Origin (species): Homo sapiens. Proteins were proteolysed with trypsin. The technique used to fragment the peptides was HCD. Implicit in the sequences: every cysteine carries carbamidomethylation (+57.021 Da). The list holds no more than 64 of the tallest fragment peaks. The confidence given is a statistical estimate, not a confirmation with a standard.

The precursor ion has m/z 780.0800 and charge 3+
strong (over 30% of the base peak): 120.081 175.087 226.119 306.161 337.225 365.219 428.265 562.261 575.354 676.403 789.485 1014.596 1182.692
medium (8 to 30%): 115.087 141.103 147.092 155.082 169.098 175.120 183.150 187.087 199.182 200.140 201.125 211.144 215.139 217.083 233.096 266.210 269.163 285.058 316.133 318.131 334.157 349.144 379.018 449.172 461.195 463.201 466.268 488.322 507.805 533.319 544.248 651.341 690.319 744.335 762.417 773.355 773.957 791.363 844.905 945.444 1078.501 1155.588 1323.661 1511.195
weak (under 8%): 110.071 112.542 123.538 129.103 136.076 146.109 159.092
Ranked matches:
* TDTMIQTPGPLPAPQLTSTVLR picked at isotope +1, probable
Calculated monoisotopic mass: 2336.2410 Da
Share of listed intensity explained: 60%
Bonds covered: 14 of 21
Source protein: Cohesin subunit SA-1 (STAG1, Q8WVM7)
Location: 1102-1123
Observed mass: 2337.218 Da (M+1 peak)
Fragment ions:
mz,ion
141.103,PA-CO internal
155.082,PG internal
169.098,PA internal
175.120,y1
183.150,PL-CO internal
201.125,TV internal
211.144,PL internal
215.139,LT internal
217.083,b2
226.119,PQ internal
233.096,TM internal
318.131,b3
365.219,PGPL internal
449.172,b4
488.322,y4
507.805,y9++
544.248,b5-H2O
562.261,b5
575.354,y5
676.403,y6
690.319,b6
773.355,b7-H2O
773.957,y15++
789.485,y7
791.363,b7
945.444,b9
1014.596,y9
1155.588,b11
1182.692,y11
1323.661,b13